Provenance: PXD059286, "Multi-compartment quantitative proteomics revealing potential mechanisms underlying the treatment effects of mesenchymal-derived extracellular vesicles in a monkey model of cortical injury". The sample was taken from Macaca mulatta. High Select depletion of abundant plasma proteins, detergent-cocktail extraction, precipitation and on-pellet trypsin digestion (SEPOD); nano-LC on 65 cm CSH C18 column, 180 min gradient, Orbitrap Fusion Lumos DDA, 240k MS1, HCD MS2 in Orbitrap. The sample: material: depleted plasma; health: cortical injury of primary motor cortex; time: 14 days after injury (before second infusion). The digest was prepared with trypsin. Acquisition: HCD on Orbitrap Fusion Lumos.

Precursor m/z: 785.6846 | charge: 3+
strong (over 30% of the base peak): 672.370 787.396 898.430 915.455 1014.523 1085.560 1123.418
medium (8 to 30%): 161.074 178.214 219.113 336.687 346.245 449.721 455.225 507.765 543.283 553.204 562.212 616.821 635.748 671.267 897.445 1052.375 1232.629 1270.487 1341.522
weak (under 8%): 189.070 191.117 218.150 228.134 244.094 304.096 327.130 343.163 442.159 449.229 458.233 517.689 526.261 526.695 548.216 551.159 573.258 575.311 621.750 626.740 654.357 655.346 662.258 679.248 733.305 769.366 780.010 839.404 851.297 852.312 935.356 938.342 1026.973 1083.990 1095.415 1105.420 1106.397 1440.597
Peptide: GMDSC[+57.0215]KGDSGGAFAVQDPNDKAK (prob. 99%)
Modifications: carbamidomethylation on C5
Calculated monoisotopic mass: 2354.0267 Da
Matched intensity: 91%
Order not shown by the fragments: G1-M2, S4-C5, G7-D8, N19-D20, A22-K23
Fragment ions: 218.150 y2, 346.245 y3, 575.311 y5, 672.370 y6, 336.687 y6++, 787.396 y7, 915.455 y8, 458.233 y8++, 1014.523 y9, 507.765 y9++, 1085.560 y10, 543.283 y10++, 1232.629 y11, 616.821 y11++, 1083.990 y21++, 189.070 b2, 304.096 b3, 551.159 b5, 679.248 b6, 851.297 b8, 938.342 b9, 1052.375 b11, 526.695 b11++, 1123.418 b12, 562.212 b12++, 1270.487 b13, 635.748 b13++, 1341.522 b14, 671.267 b14++, 1440.597 b15, 654.357 y6-H2O, 655.346 y6-NH3, 897.445 y8-H2O, 898.430 y8-NH3, 449.229 y8-H2O++, 449.721 y8-NH3++, 517.689 b11-H2O++, 1106.397 b12-NH3, 553.204 b12-H2O++, 626.740 b13-H2O++, 662.258 b14-H2O++, 161.074 a2, 1095.415 a12, 780.010 p-NH3+++, 191.117 internal AF-CO, 219.113 internal AF, 228.134 internal VQ, 244.094 internal QD, 327.130 internal DPN, 343.163 internal VQD, 442.159 internal DPND, 455.225 internal PNDK, 526.261 internal PNDKA